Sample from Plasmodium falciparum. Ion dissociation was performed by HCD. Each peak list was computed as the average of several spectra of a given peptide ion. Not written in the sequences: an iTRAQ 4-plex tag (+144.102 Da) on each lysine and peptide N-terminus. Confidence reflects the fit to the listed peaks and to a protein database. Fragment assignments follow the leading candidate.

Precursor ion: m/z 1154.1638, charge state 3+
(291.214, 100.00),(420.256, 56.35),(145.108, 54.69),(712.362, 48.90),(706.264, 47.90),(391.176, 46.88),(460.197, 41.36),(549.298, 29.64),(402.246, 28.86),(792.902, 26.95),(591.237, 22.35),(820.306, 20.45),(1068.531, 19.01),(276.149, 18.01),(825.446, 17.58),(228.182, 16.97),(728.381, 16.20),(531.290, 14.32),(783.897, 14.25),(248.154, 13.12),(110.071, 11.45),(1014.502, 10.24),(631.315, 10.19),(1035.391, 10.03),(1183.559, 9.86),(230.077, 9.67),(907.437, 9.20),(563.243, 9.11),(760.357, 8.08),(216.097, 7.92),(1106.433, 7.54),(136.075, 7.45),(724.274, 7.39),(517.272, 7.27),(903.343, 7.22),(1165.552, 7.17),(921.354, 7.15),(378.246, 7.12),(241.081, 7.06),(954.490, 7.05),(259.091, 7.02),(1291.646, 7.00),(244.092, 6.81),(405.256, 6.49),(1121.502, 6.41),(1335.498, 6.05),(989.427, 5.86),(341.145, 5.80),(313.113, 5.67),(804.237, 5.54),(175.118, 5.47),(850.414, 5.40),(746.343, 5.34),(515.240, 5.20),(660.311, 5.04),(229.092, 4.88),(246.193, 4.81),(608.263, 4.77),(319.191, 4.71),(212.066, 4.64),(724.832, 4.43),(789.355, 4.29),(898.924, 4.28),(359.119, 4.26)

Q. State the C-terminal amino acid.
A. It is lysine (K).

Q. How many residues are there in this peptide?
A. Its length is 25 residues.

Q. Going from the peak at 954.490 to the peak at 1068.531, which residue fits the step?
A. Peak-to-peak difference 114.041; matches asparagine (N), residue mass 114.043.

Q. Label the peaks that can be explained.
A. y1 (291.214) | y2 (420.256) | y3 (549.298) | y4 (712.362) | y5 (825.446) | y6 (954.490) | y7 (1068.531) | y8 (1183.559) | y9^2 (728.381) | y10^2 (792.902) | y11^2 (850.414) | y12^2 (907.437) | y14^2 (1014.502) | b1 (276.149) | b2 (391.176) | b5 (804.237) | y2-H2O (402.246) | y3-H2O (531.290) | y8-H2O (1165.552) | y10-H2O^2 (783.897) | y12-NH3^2 (898.924) | b3-H3PO4 (460.197) | b4-H3PO4 (591.237) | b5-H3PO4 (706.264) | b6-H3PO4 (820.306) | b7-H3PO4 (921.354) | b8-H3PO4 (1035.391) | b9-H3PO4 (1106.433) | b11-H3PO4 (1335.498) | a1 (248.154) | p-H3PO4^3 (1121.502) | int. NT (216.097) | int. DN (230.077) | int. EE-H2O (241.081) | int. NE (244.092) | int. EE (259.091) | int. NDE (359.119) | int. DEK (517.272) | int. NDEK (631.315) | imm Y (136.075) | cleaved tag (145.108)

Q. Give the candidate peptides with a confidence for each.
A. MDS[+79.9663]MDNTNANDTINDEKDNEIYEEK
Match confidence: near certain
Other contenders: n/a

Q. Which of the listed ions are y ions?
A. y1, y2, y3, y4, y5, y6, y7, y8, y9, y10, y11, y12 and y14.